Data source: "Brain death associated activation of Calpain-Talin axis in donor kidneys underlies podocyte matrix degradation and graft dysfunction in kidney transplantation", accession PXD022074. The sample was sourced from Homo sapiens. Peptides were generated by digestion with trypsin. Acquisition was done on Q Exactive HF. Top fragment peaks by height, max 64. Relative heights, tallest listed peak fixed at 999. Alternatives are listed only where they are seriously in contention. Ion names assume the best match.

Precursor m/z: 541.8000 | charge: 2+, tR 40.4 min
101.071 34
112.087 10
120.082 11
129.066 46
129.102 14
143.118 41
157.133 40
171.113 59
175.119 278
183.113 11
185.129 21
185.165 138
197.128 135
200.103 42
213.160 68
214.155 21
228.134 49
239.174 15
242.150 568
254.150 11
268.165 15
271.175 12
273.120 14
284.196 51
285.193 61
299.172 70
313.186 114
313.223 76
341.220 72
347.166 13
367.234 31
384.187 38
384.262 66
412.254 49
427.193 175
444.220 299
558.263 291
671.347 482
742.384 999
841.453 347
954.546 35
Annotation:
175.12  y1 +R
347.17  y3 +GD
444.22  y4 +P
558.26  y5 +N
671.35  y6 +I
742.38  y7 +A
841.45  y8 +V
954.55  y9 +L
129.07  b2 +GA
242.15  b3 +L
341.22  b4 +V
412.25  b5 +A
273.12  y2-NH3
427.19  y4-NH3
101.07  a2
214.16  a3
313.22  a4
384.26  a5
143.12  internal-VA-CO
157.13  internal-AL-CO
171.11  internal-VA
185.13  internal-AL
185.17  internal-LV-CO
213.16  internal-LV
228.13  internal-IN
284.20  internal-ALV
299.17  internal-AIN
112.09  imm. R-NH3
Match: GALVAINPGDR
Estimated confidence: confident
Also possible: -
Calculated mass: 1081.5880 Da | Mass error: -2.4 ppm | Intensity explained: 90% | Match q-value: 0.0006 | Taxon: Homo sapiens | Measured neutral mass: 1081.585 Da | Order not shown by the fragments: G1-A2, G9-D10